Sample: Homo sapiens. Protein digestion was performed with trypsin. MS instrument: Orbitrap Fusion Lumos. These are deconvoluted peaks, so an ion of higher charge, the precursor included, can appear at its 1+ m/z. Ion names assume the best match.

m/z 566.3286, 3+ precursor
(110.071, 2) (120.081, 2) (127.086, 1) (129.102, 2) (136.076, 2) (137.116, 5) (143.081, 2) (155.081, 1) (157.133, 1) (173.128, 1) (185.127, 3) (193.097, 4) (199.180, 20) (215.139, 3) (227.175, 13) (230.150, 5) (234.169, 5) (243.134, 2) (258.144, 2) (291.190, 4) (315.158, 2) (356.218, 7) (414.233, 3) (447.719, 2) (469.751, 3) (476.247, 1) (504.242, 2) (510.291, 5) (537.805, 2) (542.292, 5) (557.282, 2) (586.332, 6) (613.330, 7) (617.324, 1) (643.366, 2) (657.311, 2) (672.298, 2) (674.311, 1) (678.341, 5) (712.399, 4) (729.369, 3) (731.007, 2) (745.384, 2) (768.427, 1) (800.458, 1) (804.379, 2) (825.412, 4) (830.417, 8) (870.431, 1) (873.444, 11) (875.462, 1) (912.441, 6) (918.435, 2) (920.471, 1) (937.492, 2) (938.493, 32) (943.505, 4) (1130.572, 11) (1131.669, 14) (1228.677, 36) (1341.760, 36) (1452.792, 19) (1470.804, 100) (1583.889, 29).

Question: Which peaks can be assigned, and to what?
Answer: 185.127 = y1 +R(+10); 414.233 = y3 +QT; 542.292 = y4 +Q; 613.330 = y5 +A; 712.399 = y6 +V; 938.493 = y8 +PE; 469.751 = y8++; 537.805 = y9++ +K(+8); 586.332 = y10++ +P; 1228.677 = y11 +G; 1341.760 = y12 +L; 1470.804 = y13 +E; 1583.889 = y14 +L; 227.175 = b2 +LL; 356.218 = b3 +E; 1452.792 = y13-H2O; 199.180 = a2; 127.086 = int GP-CO; 155.081 = int GP; 215.139 = int LE-CO; 234.169 = int PK(+8); 243.134 = int LE; 291.190 = int GPK(+8)

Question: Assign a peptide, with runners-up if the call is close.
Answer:
1. LLELGPK(+8)PEVAQQTR(+10) (confidence 0.99)

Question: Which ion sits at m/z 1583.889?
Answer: Assignment for m/z 1583.889: y14, i.e. the last 14 residues (LELGPKPEVAQQTR), charge 1+.

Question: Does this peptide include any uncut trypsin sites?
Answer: It has none.

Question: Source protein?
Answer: Coatomer subunit alpha (COPA, P53621), residues 1128 to 1142.